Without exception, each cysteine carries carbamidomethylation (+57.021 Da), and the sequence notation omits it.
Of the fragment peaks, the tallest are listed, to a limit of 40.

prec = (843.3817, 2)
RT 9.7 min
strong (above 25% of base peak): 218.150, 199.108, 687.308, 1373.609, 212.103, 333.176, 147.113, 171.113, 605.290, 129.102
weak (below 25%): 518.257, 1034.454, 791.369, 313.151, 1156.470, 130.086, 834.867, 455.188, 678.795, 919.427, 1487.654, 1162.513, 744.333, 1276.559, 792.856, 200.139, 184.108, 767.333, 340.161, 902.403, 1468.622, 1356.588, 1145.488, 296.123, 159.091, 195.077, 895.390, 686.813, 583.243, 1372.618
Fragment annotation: 147.11 [y(1) +K]; 218.15 [y(2) +A]; 333.18 [y(3) +N(deam)]; 518.26 [y(5) +GQ]; 605.29 [y(6) +S]; 791.37 [y(7) +W]; 919.43 [y(8) +Q]; 1034.45 [y(9) +D]; 1162.51 [y(10) +Q]; 1276.56 [y(11) +N]; 1373.61 [y(12) +P]; 687.31 [y(12)++]; 1487.65 [y(13) +N]; 744.33 [y(13)++]; 792.86 [y(14)++ +P]; 199.11 [b(2) +TP]; 313.15 [b(3) +N]; 767.33 [b(7)]; 895.39 [b(8) +Q]; 1468.62 [b(13)]; 129.10 [y(1)-H2O]; 130.09 [y(1)-NH3]; 200.14 [y(2)-H2O]; 902.40 [y(8)-NH3]; 1145.49 [y(10)-NH3]; 1356.59 [y(12)-NH3]; 678.80 [y(12)-NH3++]; 296.12 [b(3)-NH3]; 171.11 [a(2)]; 834.87 [parent-NH3++]; 184.11 [internal PN-CO]; 212.10 [internal PN]; 340.16 [internal PNQ]; 455.19 [internal PNQD]; 583.24 [internal PNQDQ]; 159.09 [imm W]
Peptide call: TPNPNQDQWSGQN(deam)AK [99%]
Mods: deamidation on N13
Explained intensity: 96%
Bonds covered: 13 of 14
Source protein: Semenogelin-2 (SEMG2, Q02383)
Organism: Homo sapiens
Residues the ladder does not order: G11-Q12

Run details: This one is from Homo sapiens. Sample conditions: material: seminal plasma. Fragmentation by HCD.